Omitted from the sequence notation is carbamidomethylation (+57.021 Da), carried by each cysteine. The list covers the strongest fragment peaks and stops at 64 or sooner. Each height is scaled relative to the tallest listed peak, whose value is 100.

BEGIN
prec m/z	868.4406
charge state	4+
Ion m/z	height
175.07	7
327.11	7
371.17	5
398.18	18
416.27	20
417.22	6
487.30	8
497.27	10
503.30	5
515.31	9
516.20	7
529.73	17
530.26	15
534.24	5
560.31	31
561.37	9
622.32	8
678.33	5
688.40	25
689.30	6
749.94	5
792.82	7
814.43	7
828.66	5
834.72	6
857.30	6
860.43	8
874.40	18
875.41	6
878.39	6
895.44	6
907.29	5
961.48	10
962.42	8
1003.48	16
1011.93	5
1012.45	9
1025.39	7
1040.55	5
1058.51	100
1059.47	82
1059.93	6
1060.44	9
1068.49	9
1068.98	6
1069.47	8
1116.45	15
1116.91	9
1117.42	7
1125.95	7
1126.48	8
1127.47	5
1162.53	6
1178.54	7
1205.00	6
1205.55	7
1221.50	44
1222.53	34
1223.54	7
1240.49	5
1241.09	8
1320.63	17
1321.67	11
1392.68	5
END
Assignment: M(+15.99)KSVLTTTIASADLGGRYPSSSDLESVQGSLQR
How sure: 0.99
PTMs: oxidation on M1 | Chemical formula: C145H244N42O54S | Bond coverage: 12 of 32 | Taxon: Trichodesmium erythraeum
Peak labels:
ion	m/z
y1 +R	175.07
y3 +LQ	416.27
y4 +S	503.30
y5 +G	560.31
y6 +Q	688.40
y8 +SV	874.40
y9 +E	1003.48
y10 +L	1116.45
y19^2+	1012.45
y21^2+ +DL	1125.95
y23^2+ +SA	1205.00
b8	878.39
y3-18	398.18
y3 M+1	417.22
y5 M+1	561.37
y6 M+1	689.30
y8 M+1	875.41

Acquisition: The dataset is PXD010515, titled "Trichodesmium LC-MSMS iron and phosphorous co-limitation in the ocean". Material from Trichodesmium erythraeum IMS101 was analysed. Experimental condition: strain: IMS101. The enzyme used for digestion was trypsin. Tandem mass spectra were obtained on Orbitrap Fusion. Low-resolution MS/MS; allow 0.5 m/z on fragment masses.